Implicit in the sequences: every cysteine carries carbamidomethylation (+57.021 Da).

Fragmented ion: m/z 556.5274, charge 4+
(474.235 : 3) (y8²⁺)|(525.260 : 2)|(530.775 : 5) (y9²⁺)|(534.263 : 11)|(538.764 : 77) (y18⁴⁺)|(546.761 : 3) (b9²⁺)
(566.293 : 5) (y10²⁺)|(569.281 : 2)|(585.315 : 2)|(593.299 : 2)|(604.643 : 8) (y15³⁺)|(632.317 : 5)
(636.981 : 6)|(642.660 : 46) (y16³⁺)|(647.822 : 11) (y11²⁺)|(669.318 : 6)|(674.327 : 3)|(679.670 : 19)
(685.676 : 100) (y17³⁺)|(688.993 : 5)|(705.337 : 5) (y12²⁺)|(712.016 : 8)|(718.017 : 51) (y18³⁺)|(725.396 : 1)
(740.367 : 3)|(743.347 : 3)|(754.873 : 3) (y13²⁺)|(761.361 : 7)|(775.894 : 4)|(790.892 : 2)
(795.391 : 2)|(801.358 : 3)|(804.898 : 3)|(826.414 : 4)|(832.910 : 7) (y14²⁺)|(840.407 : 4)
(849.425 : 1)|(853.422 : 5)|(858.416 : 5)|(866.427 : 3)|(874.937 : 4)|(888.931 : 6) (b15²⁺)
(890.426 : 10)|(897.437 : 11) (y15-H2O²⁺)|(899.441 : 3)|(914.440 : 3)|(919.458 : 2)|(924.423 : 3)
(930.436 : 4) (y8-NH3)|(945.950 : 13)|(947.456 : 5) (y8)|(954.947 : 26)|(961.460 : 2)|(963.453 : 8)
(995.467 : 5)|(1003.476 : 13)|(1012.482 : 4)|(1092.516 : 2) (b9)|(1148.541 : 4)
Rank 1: APENFRVDYAISREQANDK (prob. 99%)
Molecular formula: C95H147N29O33
Calculated mass: 2222.0716 Da
Error: +4.0 ppm
Measured neutral mass: 2222.080 Da

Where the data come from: Sample species: Arabidopsis thaliana. Recorded for this sample: strain: Col-0; time: 2.5 weeks growth; medium: soil, 16 hour photoperiod. Peptides were produced with trypsin as the protease. The experiment used Q Exactive as its mass spectrometer.